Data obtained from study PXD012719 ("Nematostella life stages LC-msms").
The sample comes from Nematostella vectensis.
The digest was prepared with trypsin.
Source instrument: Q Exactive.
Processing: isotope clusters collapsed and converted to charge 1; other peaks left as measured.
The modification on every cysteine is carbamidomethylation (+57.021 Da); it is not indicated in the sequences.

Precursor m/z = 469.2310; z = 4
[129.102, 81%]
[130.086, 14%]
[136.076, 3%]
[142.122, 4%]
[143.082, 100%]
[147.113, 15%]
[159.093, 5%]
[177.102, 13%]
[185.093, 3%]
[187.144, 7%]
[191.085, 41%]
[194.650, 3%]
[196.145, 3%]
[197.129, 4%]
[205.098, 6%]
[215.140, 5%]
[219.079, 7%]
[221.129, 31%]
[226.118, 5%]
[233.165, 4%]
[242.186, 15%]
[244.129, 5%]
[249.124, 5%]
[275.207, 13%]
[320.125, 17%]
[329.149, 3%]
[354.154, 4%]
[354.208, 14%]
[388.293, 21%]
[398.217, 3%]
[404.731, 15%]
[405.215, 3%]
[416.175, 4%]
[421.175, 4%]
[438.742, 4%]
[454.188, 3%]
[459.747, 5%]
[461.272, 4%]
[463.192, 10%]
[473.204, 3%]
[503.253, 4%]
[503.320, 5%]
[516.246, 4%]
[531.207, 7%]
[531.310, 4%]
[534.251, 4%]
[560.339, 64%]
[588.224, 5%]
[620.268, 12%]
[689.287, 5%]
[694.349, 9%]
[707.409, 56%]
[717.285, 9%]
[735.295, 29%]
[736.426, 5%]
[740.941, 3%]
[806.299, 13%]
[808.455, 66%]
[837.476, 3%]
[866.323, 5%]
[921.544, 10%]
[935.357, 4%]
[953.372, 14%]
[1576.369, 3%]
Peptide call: SMDKDGDGFITFGDLKK
Probability: 0.99
Mods: none | Precursor mass error: +1.1 ppm | Bond coverage: 10 of 16 | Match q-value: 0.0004 | From protein: EF-hand domain-containing protein (NEMVEDRAFT_v1g236522, A7RPP0) | Residues: 90-106 | Organism: Nematostella vectensis | Stretches of unproven order: S1-M2, D3-G8
Assignments: y1 147.113 | y2 275.207 | y3 388.293 | y3^2 194.650 | y4 503.320 | y5 560.339 | y6 707.409 | y6^2 354.208 | y7 808.455 | y7^2 404.731 | y8 921.544 | y8^2 461.272 | b2 219.079 | b8 806.299 | b9 953.372 | y1-18 129.102 | y1-17 130.086 | b9-18 935.357 | b14-17^2 735.295 | a2 191.085 | int. GF-28 177.102 | int. IT-28 187.144 | int. IT-18 197.129 | int. GF 205.098 | int. IT 215.140 | int. TF-28 221.129 | int. LK 242.186 | int. DK 244.129 | int. TF 249.124 | int. DGF 320.125 | int. DKDG 416.175 | int. TFGD 421.175